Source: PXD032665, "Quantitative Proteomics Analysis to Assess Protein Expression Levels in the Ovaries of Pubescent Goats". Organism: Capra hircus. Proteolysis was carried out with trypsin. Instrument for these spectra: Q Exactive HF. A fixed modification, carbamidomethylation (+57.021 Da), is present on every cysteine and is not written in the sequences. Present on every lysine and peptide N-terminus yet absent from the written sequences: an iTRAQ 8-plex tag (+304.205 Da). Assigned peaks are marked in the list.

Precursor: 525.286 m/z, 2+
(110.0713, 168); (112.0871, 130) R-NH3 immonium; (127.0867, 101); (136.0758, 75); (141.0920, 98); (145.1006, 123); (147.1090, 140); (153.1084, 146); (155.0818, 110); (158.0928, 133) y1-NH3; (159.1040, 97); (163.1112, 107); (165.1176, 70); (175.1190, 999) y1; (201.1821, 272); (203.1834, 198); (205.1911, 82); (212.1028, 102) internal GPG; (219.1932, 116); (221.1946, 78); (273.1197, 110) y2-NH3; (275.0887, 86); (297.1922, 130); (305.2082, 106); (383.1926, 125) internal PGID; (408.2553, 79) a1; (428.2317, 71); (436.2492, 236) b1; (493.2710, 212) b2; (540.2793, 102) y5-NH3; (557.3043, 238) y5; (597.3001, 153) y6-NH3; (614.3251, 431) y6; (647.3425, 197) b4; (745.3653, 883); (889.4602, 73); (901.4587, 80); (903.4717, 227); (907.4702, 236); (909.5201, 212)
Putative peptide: MGPGIDR
Certainty: 95%
Modifications: only the fixed ones
Theoretical neutral mass: 1048.5642 Da
Explained intensity: 44%
Bonds covered: 4 of 6
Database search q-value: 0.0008
Order not fixed by the main ion series: P3-G4, I5-D6